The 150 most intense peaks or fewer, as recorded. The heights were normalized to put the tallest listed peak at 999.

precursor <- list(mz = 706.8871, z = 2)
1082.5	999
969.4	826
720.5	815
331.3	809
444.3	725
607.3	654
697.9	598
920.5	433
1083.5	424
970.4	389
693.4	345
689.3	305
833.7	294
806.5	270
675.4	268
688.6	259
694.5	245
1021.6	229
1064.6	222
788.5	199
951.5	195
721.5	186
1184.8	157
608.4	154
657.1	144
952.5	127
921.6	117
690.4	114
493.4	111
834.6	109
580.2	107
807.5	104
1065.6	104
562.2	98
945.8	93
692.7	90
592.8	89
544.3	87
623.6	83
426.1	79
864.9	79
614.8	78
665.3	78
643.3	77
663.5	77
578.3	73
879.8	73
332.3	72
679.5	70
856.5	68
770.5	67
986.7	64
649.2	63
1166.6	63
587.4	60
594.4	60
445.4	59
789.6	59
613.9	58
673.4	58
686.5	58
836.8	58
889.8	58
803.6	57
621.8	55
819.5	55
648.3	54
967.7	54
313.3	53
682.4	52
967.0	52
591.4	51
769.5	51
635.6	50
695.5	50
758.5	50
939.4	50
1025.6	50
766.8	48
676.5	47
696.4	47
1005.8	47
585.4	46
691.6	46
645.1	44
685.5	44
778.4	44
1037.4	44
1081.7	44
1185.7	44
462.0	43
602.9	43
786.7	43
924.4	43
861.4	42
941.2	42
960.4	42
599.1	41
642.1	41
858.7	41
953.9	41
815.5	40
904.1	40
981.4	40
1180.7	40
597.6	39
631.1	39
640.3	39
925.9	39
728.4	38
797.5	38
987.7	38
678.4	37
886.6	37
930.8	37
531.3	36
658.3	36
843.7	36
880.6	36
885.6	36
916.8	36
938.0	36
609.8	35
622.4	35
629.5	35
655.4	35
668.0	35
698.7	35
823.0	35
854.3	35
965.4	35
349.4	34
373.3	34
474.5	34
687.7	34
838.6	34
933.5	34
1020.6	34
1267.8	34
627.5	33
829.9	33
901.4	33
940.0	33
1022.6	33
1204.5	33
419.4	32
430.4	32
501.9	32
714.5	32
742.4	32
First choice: LDYTSLLYIPSK
Certainty: near certain
Alternative assignments: nothing close
Formula: C67H105N13O20 | Explained intensity: 62% | Backbone bonds with an ion: 8 of 11 | Neutral mass: 1411.760 Da
Peaks accounted for: y3 (331.3), y4 (444.3), y5 (607.3), y6 (720.5), y7 (833.7), y8 (920.5), y9 (1021.6), y10 (1184.8), b4 (493.4), b5 (580.2), b6 (693.4), b7 (806.5), b8 (969.4), b9 (1082.5), y3-H2O (313.3), y7-H2O (815.5), b5-H2O (562.2), b6-H2O (675.4), b7-H2O (788.5), b8-H2O (951.5), b9-H2O (1064.6), precursor-H2O^2 (697.9), y4+i (445.4), y5+i (608.4), b6-H2O+i (676.5), y6+i (721.5), b7-H2O+i (789.6), b7+i (807.5), y7+i (834.6), y8+i (921.6), b8-H2O+i (952.5), b8+i (970.4), y9+i (1022.6), b9-H2O+i (1065.6), b9+i (1083.5), y10+i (1185.7)

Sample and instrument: Species listed for the study: Bathymodiolus thermophilus and Bathymodiolus azoricus. Experimental condition: material: gill tissue. Enzyme used for proteolysis: trypsin. Low-resolution MS/MS; allow 0.5 m/z on fragment masses.